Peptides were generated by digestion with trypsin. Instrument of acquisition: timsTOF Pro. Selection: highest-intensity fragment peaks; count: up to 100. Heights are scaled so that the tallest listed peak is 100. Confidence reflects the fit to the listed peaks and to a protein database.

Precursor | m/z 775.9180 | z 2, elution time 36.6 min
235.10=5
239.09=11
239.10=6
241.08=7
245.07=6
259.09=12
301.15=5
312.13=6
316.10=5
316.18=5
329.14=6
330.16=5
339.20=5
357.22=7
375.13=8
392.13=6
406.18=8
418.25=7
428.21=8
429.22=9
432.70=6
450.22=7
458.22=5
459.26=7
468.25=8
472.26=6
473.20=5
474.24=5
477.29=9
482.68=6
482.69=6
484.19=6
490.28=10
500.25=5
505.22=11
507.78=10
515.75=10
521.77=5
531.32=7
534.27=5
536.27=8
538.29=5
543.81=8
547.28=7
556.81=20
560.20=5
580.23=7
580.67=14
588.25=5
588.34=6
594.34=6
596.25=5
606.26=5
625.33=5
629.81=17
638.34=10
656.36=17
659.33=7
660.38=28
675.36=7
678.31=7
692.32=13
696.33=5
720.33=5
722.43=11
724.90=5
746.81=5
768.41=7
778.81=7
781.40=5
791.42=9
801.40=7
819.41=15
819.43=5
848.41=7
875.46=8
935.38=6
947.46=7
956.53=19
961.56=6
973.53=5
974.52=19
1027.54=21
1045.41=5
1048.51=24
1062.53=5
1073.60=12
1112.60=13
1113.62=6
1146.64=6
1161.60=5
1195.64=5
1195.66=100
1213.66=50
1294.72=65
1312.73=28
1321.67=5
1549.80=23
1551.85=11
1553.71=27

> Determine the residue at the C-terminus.
Residue: glycine (G).

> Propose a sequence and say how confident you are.
FSVAVRPAQGVTVYG (near certain)

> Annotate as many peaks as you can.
{"235.10": "b2", "239.10": "y2", "538.29": "y5", "556.81": "b11^2", "660.38": "b6", "956.53": "b9", "1112.60": "b11", "1146.64": "y11", "1195.66": "b12-H2O", "1213.66": "b12", "1294.72": "b13-H2O", "1312.73": "b13"}

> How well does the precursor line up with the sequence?
Referenced to the computed m/z of 775.9199, the error is -2.5 ppm.

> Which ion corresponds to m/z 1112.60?
Peak m/z 1112.60 -> b11: the first 11 residues (FSVAVRPAQGV), charge 1+.